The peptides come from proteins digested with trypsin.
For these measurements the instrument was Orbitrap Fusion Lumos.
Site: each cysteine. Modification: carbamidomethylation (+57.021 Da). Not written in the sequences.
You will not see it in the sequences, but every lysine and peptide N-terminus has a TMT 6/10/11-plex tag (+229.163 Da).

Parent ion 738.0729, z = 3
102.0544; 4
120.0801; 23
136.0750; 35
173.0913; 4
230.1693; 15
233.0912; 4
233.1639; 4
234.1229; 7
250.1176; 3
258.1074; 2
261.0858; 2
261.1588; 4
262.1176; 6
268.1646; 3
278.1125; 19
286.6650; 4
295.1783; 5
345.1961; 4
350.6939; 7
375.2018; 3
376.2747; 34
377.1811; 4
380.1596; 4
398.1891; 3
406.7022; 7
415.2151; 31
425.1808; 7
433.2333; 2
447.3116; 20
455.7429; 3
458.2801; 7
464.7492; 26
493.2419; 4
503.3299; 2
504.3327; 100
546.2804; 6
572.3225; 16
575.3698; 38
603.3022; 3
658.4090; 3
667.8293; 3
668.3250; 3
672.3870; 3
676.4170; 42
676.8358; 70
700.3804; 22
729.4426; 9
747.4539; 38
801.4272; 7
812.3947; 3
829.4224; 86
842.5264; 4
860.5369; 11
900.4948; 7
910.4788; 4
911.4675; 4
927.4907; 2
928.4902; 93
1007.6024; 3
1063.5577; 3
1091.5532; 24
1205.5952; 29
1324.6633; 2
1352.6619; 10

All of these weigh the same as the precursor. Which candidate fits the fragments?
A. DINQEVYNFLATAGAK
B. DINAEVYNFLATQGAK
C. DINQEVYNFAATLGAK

A fits best. Counting the matched b and y ions gives 17 for A, 6 for B and 14 for C.

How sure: 0.99
What each peak is: {"y1": 376.27, "y2": 447.31, "y3": 504.33, "y4": 575.37, "y5": 676.42, "y6": 747.45, "y7": 860.54, "y8": 1007.60, "b1": 345.20, "b2": 458.28, "b3": 572.32, "b4": 700.38, "b5": 829.42, "b6": 928.49, "b7": 1091.55, "b8": 1205.60, "b9": 1352.66, "y5-H2O": 658.41, "y6-H2O": 729.44, "y7-H2O": 842.53, "b5-NH3": 812.39, "b6-H2O": 910.48, "b6-NH3": 911.47, "a4": 672.39, "a5": 801.43, "a6": 900.49, "a7": 1063.56, "a9": 1324.66, "AT internal": 173.09, "FL-CO internal": 233.16, "NF-CO internal": 234.12, "YN-CO internal": 250.12, "QE internal": 258.11, "FL internal": 261.16, "NF internal": 262.12, "YN internal": 278.11, "NFL internal": 375.20, "VYN internal": 377.18, "YNF internal": 425.18, "imm(E)": 102.05, "imm(F)": 120.08, "imm(Y)": 136.08, "cleaved tag": 230.17}